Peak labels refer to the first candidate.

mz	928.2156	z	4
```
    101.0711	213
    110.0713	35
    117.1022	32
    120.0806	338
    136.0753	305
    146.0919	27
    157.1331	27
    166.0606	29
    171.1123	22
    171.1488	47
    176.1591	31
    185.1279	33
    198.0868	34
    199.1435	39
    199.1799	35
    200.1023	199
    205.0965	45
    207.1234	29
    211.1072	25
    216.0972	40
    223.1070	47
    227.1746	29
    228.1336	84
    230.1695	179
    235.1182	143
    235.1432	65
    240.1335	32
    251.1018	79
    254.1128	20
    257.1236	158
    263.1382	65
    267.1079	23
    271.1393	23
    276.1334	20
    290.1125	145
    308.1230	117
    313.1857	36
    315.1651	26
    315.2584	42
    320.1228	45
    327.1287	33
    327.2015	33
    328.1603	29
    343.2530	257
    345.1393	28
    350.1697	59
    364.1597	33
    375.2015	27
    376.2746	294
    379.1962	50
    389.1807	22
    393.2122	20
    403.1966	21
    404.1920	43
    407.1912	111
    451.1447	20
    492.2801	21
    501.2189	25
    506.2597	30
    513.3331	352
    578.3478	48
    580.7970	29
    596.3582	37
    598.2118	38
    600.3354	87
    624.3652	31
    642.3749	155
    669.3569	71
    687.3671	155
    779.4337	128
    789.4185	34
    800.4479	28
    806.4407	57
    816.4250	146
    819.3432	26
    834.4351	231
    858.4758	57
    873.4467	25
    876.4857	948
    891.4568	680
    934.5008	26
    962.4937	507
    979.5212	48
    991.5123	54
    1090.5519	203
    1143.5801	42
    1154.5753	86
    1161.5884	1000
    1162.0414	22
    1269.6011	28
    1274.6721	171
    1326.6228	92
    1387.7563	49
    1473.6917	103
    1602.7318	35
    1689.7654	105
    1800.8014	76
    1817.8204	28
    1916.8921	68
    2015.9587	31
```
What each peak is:
| m/z | ion |
|---|---|
| 376.2746 | y1 |
| 513.3331 | y2 |
| 642.3749 | y3 |
| 779.4337 | y4 |
| 876.4857 | y5 |
| 991.5123 | y6 |
| 1154.5753 | y7 |
| 1269.6011 | y8 |
| 1326.6228 | y9 |
| 1473.6917 | y10 |
| 1602.7318 | y11 |
| 1689.7654 | y12 |
| 1817.8204 | y13 |
| 1916.8921 | y14 |
| 2015.9587 | y15 |
| 1162.0414 | y18^2 |
| 343.2530 | b1 |
| 600.3354 | b3 |
| 687.3671 | b4 |
| 834.4351 | b5 |
| 891.4568 | b6 |
| 962.4937 | b7 |
| 1090.5519 | b8 |
| 1161.5884 | b9 |
| 1274.6721 | b10 |
| 1387.7563 | b11 |
| 624.3652 | y3-H2O |
| 858.4758 | y5-H2O |
| 1800.8014 | y13-NH3 |
| 669.3569 | b4-H2O |
| 816.4250 | b5-H2O |
| 873.4467 | b6-H2O |
| 1143.5801 | b9-H2O |
| 315.2584 | a1 |
| 806.4407 | a5 |
| 934.5008 | a7 |
| 157.1331 | int. AL-CO |
| 171.1123 | int. LG |
| 171.1488 | int. VV-CO |
| 185.1279 | int. AL |
| 198.0868 | int. QS-H2O |
| 199.1435 | int. VV |
| 199.1799 | int. LL-CO |
| 200.1023 | int. AQ |
| 205.0965 | int. FG |
| 207.1234 | int. PH-CO |
| 216.0972 | int. QS |
| 223.1070 | int. SY-CO |
| 227.1746 | int. LL |
| 228.1336 | int. VQ |
| 235.1182 | int. PH |
| 235.1432 | int. YV-CO |
| 251.1018 | int. SY |
| 257.1236 | int. GAQ |
| 263.1382 | int. YV |
| 267.1079 | int. HE |
| 271.1393 | int. AQA |
| 276.1334 | int. FGA |
| 290.1125 | int. GSY-H2O |
| 308.1230 | int. GSY |
| 313.1857 | int. QAL |
| 315.1651 | int. VQS |
| 320.1228 | int. FGD |
| 327.1287 | int. QSE-H2O |
| 327.2015 | int. VVQ |
| 328.1603 | int. GAQA |
| 345.1393 | int. QSE |
| 350.1697 | int. SYV |
| 364.1597 | int. PHE |
| 404.1920 | int. FGAQ |
| 407.1912 | int. GSYV |
| 451.1447 | int. GDYD |
| 501.2189 | int. PHEH |
| 101.0711 | immonium Q |
| 110.0713 | immonium H |
| 120.0806 | immonium F |
| 136.0753 | immonium Y |
| 230.1695 | cleaved tag |
Peptide call: [TMT6plex]-LPC[Carbamidomethyl]SFGAQALLGSYVVQSEFGDYDPHEHK[TMT6plex] (secure)
Modified residues: a TMT 6/10/11-plex tag on the N-terminus, carbamidomethylation on C3 and a TMT 6/10/11-plex tag on K29 | Calculated mass: 3708.8288 Da | Share of listed intensity explained: 93% | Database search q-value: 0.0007 | Protein match: FERM domain-containing protein (NEMVEDRAFT_v1g21807, A7SJJ3) | Residues: 92-120 | Organism: Nematostella vectensis | Neutral mass: 3708.833 Da | Order not shown by the fragments: P2-C3, G12-Y14

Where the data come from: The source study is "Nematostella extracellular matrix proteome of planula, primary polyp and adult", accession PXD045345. This sample is of Nematostella vectensis origin. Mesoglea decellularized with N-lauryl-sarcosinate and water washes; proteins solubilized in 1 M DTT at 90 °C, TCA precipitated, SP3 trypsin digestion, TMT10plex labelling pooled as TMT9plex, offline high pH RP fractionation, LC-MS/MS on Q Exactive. Conditions of this sample: material: decellularized mesoglea (extracellular matrix). The digestion used trypsin. Spectrometer: Q Exactive.